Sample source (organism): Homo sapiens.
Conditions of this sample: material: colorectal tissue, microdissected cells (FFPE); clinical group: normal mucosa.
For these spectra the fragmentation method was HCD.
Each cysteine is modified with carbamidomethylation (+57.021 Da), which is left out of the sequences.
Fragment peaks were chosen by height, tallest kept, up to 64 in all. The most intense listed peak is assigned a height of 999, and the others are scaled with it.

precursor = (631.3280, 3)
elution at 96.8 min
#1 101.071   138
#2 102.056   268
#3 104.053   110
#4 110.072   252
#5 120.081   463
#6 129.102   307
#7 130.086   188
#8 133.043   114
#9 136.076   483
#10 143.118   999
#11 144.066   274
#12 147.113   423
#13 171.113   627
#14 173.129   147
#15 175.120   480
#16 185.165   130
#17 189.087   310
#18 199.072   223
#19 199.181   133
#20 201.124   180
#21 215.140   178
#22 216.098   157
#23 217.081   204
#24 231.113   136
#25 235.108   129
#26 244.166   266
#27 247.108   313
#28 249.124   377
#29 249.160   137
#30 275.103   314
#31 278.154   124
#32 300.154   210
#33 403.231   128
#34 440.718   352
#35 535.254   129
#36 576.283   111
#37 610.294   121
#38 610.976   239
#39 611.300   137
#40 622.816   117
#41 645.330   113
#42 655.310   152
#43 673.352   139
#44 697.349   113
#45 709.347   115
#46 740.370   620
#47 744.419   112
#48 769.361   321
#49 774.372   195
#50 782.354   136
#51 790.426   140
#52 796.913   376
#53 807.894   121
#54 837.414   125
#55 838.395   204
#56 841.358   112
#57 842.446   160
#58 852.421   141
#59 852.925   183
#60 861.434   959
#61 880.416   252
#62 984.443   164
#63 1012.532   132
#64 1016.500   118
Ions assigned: Imm-Q (101.071); Imm-E (102.056); Imm-H (110.072); a2 (143.118); b2 (171.113); y1 (175.120); b3 (300.154); y3 (403.231); y7^2 (440.718); y9^2 (576.283); b6-17 (611.300); y5 (655.310); y12^2 (740.370); y13^2 (796.913); y14-18^2 (852.421); y14-17^2 (852.925); y14^2 (861.434)
Interpretation: AVELSQLRDPQHDLDR
Reliability: confident, 99%
Molecular formula: C79H130N26O28; Order taken from the database: A1-V2, S5-L7, R8-D9, P10-Q11, H12-D13, L14-D15